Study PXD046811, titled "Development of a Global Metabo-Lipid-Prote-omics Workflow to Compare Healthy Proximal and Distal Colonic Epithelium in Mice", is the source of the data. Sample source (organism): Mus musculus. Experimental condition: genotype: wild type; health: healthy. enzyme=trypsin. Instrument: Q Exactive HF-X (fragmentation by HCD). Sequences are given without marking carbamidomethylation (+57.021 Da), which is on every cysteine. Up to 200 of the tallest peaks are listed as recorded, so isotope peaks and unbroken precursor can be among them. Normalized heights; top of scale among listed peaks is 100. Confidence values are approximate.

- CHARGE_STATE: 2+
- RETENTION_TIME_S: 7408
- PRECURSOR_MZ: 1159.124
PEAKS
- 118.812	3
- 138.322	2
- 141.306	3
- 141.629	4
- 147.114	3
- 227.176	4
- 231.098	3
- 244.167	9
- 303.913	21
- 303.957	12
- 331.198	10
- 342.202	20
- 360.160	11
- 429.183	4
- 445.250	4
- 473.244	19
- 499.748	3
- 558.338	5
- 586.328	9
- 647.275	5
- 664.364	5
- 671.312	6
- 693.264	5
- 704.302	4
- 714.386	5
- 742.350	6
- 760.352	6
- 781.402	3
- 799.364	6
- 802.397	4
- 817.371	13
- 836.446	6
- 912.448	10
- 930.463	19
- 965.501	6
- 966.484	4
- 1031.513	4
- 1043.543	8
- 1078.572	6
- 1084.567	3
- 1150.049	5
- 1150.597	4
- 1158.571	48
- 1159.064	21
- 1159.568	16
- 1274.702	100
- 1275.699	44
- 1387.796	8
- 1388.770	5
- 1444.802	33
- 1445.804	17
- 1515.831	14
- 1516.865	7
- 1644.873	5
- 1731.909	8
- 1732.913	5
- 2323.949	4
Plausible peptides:
1. LIDMLSEAGLPVIEATSFVSPK (0.99)
Monoisotopic mass: 2316.2287 Da | Share of listed intensity explained: 63% | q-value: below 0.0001 | Organism: Mus musculus | Observed mass: 2316.233 Da
Peak assignments:
  1274.702 y12
  1275.699 y12 iso1
  1444.802 y14
  342.202 b3
  473.244 b4
  930.463 b9
  1445.804 y14 iso1
  1515.831 y15
  360.160 internal-IDM
  331.198 y3
  912.448 b9-18
  244.167 y2
  586.328 b5
  1731.909 y17
  1387.796 y13
  1043.543 b10
  1078.572 y10
  836.446 y8
  965.501 y9
  1644.873 y16
  1732.913 y17 iso1
  664.364 y6
  714.386 y14-17^2+
  227.176 b2
  802.397 b7
  445.250 a4
  1150.597 p-17^2+
  147.114 y1